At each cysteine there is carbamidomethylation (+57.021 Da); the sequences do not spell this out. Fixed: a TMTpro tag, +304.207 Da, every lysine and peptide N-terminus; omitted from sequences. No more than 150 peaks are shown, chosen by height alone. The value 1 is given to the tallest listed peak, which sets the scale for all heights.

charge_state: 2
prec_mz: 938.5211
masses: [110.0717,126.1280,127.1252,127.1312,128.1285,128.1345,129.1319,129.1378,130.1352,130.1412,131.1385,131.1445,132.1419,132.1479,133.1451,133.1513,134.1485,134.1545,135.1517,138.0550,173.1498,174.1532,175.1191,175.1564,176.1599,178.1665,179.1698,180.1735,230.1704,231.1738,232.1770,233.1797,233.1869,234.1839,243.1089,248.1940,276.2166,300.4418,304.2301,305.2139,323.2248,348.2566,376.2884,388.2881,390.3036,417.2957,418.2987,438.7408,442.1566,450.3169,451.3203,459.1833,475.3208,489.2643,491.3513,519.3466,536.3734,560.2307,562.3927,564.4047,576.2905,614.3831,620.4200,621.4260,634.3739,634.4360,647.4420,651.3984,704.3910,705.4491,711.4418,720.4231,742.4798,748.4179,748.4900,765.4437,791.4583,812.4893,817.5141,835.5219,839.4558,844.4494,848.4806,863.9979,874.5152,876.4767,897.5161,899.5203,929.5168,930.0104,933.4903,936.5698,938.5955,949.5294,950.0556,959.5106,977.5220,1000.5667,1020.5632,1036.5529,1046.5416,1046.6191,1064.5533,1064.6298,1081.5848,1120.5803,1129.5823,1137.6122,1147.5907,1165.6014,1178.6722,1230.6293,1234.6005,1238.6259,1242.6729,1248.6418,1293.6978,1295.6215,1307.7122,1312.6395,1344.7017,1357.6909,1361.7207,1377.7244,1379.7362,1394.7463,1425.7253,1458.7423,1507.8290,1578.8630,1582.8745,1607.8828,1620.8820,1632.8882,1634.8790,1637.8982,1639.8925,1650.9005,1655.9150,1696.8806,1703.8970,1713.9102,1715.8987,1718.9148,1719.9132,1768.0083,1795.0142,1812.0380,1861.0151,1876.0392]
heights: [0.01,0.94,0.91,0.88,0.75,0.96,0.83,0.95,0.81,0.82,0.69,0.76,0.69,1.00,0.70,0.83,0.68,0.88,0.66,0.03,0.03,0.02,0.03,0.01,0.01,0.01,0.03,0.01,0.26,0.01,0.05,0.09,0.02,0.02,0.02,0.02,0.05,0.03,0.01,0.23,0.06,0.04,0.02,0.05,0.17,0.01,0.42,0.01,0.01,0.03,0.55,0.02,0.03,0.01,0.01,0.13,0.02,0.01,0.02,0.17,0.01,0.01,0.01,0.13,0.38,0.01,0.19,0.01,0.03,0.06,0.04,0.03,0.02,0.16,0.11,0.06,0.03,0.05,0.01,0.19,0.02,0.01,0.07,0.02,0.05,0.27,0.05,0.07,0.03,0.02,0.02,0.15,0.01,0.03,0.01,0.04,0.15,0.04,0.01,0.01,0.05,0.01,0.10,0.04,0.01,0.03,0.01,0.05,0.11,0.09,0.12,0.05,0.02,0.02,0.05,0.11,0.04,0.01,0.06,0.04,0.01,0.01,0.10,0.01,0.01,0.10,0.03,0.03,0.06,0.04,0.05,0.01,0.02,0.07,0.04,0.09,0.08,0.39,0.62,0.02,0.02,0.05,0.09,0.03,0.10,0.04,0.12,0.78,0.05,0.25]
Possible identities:
1. LTDNQTSTM[+15.9949]IK (confidence 99%)
Chemical formula: C67[13C]14H140N16[15N]4O27S
Monoisotopic mass: 1875.0269 Da
Mass error: +0.4 ppm
Matched intensity: 81%
Backbone bonds with an ion: 10 of 10
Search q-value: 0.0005
Observed mass: 1875.028 Da
Stretches of unproven order: none
Marked peaks: 451.3203 -> y1, 564.4047 -> y2, 711.4418 -> y3, 812.4893 -> y4, 899.5203 -> y5, 1000.5667 -> y6, 1242.6729 -> y8, 1357.6909 -> y9, 1458.7423 -> y10, 418.2987 -> b1, 519.3466 -> b2, 634.3739 -> b3, 748.4179 -> b4, 876.4767 -> b5, 977.5220 -> b6, 1064.5533 -> b7, 1165.6014 -> b8, 1312.6395 -> b9, 1425.7253 -> b10, 647.4420 -> y3-CH4SO, 748.4900 -> y4-CH4SO, 835.5219 -> y5-CH4SO, 936.5698 -> y6-CH4SO, 1064.6298 -> y7-CH4SO, 1178.6722 -> y8-CH4SO, 1293.6978 -> y9-CH4SO, 1394.7463 -> y10-CH4SO, 959.5106 -> b6-H2O, 1046.5416 -> b7-H2O, 1147.5907 -> b8-H2O, 1248.6418 -> b9-CH4SO, 1295.6215 -> b9-NH3, 1361.7207 -> b10-CH4SO, 390.3036 -> a1, 491.3513 -> a2, 720.4231 -> a4, 848.4806 -> a5, 949.5294 -> a6, 1137.6122 -> a8, 929.5168 -> prec-H2O^2+, 1876.0392 -> prec, 459.1833 -> internal TDNQ, 305.2139 -> intact tag, 126.1280 -> reporter ion, 127.1252 -> reporter ion, 127.1312 -> reporter ion, 128.1285 -> reporter ion, 128.1345 -> reporter ion, 129.1319 -> reporter ion, 129.1378 -> reporter ion, 130.1352 -> reporter ion, 130.1412 -> reporter ion, 131.1385 -> reporter ion, 131.1445 -> reporter ion, 132.1419 -> reporter ion, 132.1479 -> reporter ion, 133.1451 -> reporter ion, 133.1513 -> reporter ion, 134.1485 -> reporter ion, 134.1545 -> reporter ion, 135.1517 -> reporter ion, 930.0104 -> prec-H2O^2+ M+1

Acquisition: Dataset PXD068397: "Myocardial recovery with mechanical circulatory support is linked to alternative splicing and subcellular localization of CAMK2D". The sample was taken from Homo sapiens. The digest was prepared with trypsin. Spectra from Q Exactive HF-X. Fragments with a clear isotope pattern were recalculated as singly charged ions.